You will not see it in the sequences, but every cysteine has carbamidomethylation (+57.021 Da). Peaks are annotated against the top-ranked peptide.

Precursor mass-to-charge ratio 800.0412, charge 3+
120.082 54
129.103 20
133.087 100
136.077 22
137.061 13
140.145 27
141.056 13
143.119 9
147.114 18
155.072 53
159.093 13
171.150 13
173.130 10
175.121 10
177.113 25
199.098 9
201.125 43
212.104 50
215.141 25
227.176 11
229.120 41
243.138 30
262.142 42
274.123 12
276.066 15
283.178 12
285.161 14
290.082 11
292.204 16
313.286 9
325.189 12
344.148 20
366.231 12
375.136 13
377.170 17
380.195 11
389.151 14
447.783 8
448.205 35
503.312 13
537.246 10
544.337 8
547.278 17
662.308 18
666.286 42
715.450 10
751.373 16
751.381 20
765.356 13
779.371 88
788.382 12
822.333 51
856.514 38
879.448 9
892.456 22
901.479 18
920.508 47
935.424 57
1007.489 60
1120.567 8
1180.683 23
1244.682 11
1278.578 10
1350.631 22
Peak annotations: 147.11 y1, 262.14 y2, 377.17 y3, 448.21 y4, 547.28 y5, 662.31 y6, 822.33 y7, 935.42 y8, 1278.58 y11, 243.14 b2, 380.20 b3, 666.29 b7, 779.37 b8, 892.46 b9, 1007.49 b10, 1120.57 b11, 1350.63 b13, 129.10 y1-H2O, 215.14 a2, 751.38 a8, 344.15 int. DLD, 375.14 int. CDV, 389.15 int. LCD
Peptide: LEHGDGGILDLDDILCDVADDK
Certainty: confident
Calculated monoisotopic mass: 2397.1006 Da
Error: +0.5 ppm
Share of listed intensity explained: 43%
Bond coverage: 16 of 21
Protein match: Partitioning defective 3 homolog (PARD3, Q8TEW0)
Protein's organism: Homo sapiens
Order not fixed by the main ion series: L1-E2, G4-G7

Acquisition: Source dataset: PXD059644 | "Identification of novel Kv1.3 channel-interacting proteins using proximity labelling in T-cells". The sample was prepared from Homo sapiens. Protease: trypsin. Measured on Q Exactive. Charge deconvolution was applied to those fragments whose charge was readable.